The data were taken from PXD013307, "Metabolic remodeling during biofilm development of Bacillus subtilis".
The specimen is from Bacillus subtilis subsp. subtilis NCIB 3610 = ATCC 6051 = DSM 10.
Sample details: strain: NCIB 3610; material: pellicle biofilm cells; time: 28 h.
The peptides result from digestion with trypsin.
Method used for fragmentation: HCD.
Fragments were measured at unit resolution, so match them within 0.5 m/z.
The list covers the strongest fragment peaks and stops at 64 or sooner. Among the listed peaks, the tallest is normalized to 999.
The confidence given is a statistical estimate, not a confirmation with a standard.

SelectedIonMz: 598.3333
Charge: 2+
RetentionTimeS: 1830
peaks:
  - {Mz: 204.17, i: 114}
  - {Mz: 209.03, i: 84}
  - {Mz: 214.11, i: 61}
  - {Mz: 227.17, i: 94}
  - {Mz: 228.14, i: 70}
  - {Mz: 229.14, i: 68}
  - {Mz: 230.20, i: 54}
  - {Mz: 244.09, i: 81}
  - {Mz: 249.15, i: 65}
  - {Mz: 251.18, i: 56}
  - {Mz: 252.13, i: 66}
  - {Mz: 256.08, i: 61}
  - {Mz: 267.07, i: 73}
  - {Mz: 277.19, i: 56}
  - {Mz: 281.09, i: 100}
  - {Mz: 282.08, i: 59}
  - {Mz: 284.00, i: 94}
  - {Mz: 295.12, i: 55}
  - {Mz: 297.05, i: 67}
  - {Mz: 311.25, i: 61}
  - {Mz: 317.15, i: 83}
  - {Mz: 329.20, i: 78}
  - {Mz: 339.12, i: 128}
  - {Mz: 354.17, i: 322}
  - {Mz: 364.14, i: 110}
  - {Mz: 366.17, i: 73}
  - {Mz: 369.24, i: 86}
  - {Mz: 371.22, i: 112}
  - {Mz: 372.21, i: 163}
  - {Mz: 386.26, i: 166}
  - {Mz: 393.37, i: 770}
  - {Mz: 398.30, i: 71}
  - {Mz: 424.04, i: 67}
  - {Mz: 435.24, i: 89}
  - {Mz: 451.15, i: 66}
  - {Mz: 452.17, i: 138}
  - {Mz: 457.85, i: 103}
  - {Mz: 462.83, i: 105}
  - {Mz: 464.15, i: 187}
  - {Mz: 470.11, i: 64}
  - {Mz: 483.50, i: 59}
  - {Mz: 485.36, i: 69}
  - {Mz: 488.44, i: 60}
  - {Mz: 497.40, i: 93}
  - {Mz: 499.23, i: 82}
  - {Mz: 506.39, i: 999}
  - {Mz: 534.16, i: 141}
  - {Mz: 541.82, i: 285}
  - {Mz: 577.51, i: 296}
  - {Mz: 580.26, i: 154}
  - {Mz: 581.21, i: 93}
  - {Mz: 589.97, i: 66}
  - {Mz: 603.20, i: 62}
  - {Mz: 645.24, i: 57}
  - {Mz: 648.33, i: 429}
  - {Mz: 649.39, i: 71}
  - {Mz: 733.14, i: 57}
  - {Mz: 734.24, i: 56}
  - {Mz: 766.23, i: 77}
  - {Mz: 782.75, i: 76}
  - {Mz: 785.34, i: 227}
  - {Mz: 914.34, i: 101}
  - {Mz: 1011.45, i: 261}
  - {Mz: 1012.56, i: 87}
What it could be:
- IAPEHAIAFAR	almost certain
Modifications: none
Theoretical neutral mass: 1194.6509 Da
Precursor error: +0.9 ppm
Explained intensity: 43%
Protein's organism: Bacillus subtilis
Measured neutral mass: 1194.652 Da
Annotated peaks:
- 464.15: y4
- 648.33: y6
- 785.34: y7
- 393.37: y7 2+
- 914.34: y8
- 457.85: y8 2+
- 1011.45: y9
- 506.39: y9 2+
- 541.82: y10 2+
- 282.08: b3
- 649.39: y6 isotope
- 1012.56: y9 isotope